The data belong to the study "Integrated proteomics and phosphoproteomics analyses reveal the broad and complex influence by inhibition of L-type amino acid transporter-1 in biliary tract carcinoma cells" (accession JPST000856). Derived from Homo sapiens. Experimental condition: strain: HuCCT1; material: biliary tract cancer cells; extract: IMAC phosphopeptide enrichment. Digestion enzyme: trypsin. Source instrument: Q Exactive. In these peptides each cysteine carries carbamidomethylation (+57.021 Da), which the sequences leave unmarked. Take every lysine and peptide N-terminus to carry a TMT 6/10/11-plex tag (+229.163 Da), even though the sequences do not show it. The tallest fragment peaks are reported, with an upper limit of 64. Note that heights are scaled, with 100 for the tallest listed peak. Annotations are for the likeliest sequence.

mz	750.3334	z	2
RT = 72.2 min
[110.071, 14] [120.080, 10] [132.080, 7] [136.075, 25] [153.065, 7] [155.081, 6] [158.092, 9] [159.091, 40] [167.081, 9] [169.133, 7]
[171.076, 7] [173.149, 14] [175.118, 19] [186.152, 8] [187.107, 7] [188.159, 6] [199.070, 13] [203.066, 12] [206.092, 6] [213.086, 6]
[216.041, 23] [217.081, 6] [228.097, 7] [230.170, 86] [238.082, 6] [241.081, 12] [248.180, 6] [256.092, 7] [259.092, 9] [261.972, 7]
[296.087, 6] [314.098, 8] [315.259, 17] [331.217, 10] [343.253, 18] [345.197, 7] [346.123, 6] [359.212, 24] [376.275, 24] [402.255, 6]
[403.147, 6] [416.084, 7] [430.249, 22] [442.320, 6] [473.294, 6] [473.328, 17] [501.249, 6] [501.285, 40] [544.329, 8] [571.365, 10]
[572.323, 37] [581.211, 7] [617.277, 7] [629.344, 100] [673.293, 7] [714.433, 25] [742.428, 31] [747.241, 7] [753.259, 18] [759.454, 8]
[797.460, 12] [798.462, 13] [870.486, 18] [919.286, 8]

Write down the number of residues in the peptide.
The peptide has 11 residues.

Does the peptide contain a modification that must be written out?
Yes, modified as follows: phosphorylation on S9.

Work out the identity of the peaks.
359.212 -> b1+ +E | 430.249 -> b2+ +A | 501.285 -> b3+ +A | 572.323 -> b4+ +A | 629.344 -> b5+ +G | 742.428 -> b6+ +I | 870.486 -> b7+ +Q | 259.092 -> y2-H2O+ | 346.123 -> y3-H3PO4+ | 331.217 -> a1+ | 402.255 -> a2+ | 473.294 -> a3+ | 544.329 -> a4+ | 714.433 -> a6+ | 159.091 -> imm W | 230.170 -> tag ion

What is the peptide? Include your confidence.
EAAAGIQWS(ph)EE
Match probability: 0.99

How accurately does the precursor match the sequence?
Calculated m/z: 750.3345; error: -1.4 ppm.

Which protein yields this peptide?
28S rRNA (cytosine(4447)-C(5))-methyltransferase (NOP2, P46087), residues 173 to 183.

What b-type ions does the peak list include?
b1, b2, b3, b4, b5, b6 and b7.

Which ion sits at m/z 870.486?
m/z 870.486, ion b7+, the first 7 residues (EAAAGIQ), charge 1+.